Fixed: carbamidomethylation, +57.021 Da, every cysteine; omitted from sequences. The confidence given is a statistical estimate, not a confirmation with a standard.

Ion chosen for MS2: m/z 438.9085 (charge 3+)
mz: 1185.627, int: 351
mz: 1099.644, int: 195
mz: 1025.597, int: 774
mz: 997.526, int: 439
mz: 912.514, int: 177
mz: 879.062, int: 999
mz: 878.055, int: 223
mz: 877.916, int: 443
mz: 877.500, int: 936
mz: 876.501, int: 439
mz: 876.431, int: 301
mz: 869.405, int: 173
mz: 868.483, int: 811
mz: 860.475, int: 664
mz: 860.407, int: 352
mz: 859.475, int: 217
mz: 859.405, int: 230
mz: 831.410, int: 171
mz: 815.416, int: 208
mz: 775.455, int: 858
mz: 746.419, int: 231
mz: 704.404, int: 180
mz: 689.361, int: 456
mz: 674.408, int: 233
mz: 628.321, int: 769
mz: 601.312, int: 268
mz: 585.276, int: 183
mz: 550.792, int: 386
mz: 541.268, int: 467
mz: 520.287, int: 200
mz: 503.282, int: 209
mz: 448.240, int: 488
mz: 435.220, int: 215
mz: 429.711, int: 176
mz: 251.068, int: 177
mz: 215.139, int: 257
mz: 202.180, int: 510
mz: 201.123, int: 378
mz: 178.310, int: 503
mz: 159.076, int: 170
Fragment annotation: 550.792 y9^2+, 601.312 y10^2+ +T, 541.268 z4, 868.483 z7 +LIT, 997.526 z8 +E, 215.139 b2 +LT, 448.240 c4, 674.408 c6 +LI, 775.455 c7 +T, 912.514 c8 +H, 1025.597 c9 +I, 1185.627 c10 +C
Proposed peptides:
1. LTSELITHICK (0.99)
PTMs: only the fixed ones | Elemental formula: C57H99N15O18S | Bonds covered: 9 of 10 | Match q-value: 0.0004 | Taxon: Homo sapiens | Residues the ladder does not order: none

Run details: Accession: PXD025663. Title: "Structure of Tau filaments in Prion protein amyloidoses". The sample under study is from Homo sapiens. Conditions of this sample: material: frontal cortex; clinical group: Alzheimer disease; extract: sarkosyl-insoluble Tau fraction. The protein sample was treated with trypsin for digestion. Recorded with EThcD fragmentation (instrument: Orbitrap Fusion Lumos).